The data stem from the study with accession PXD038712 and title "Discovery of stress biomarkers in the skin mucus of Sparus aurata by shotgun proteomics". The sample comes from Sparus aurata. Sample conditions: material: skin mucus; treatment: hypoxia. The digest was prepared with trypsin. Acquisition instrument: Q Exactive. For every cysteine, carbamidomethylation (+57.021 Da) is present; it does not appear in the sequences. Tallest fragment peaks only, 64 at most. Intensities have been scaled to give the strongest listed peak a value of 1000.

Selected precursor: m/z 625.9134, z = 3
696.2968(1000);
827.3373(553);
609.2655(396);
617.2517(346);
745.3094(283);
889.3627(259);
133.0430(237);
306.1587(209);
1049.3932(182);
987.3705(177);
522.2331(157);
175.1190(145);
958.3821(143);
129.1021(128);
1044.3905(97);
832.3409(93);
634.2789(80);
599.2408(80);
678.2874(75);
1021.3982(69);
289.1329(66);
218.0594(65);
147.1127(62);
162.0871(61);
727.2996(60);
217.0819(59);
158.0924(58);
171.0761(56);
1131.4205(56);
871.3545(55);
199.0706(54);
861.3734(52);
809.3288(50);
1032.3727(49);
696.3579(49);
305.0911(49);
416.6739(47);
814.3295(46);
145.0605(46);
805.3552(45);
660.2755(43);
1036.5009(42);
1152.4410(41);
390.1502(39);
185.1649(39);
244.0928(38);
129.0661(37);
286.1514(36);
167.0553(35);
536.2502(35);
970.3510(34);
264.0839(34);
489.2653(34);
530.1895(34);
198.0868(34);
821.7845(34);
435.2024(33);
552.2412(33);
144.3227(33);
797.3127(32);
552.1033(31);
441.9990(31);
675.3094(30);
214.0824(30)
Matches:
1. ERDTDQSGCMSSSEMR	99%
Modified residues: only the fixed ones; Backbone bonds with an ion: 12 of 15; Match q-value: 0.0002; Protein match: Calpain-2 catalytic subunit (LOC115597147, A0A671YMV5); Protein positions: 613-628; Residues whose order the peaks leave open: E1-R2, D3-D5
Marked peaks:
y1 175.1190
y2 306.1587
y3 435.2024
y4 522.2331
y5 609.2655
y6 696.2968
y7 827.3373
y8 987.3705
y9 1044.3905
y10 1131.4205
b2 286.1514
b5 617.2517
b6 745.3094
b7 832.3409
b7^2 416.6739
b8 889.3627
b9 1049.3932
y1-NH3 158.0924
y2-NH3 289.1329
y6-H2O 678.2874
y7-H2O 809.3288
b5-H2O 599.2408
b6-H2O 727.2996
b7-H2O 814.3295
b8-H2O 871.3545
b9-NH3 1032.3727
a8 861.3734
a9 1021.3982
SG internal 145.0605
DT-H2O internal 199.0706
DT internal 217.0819
GC internal 218.0594
DQ internal 244.0928
SGC internal 305.0911
immonium C(cam) 133.0430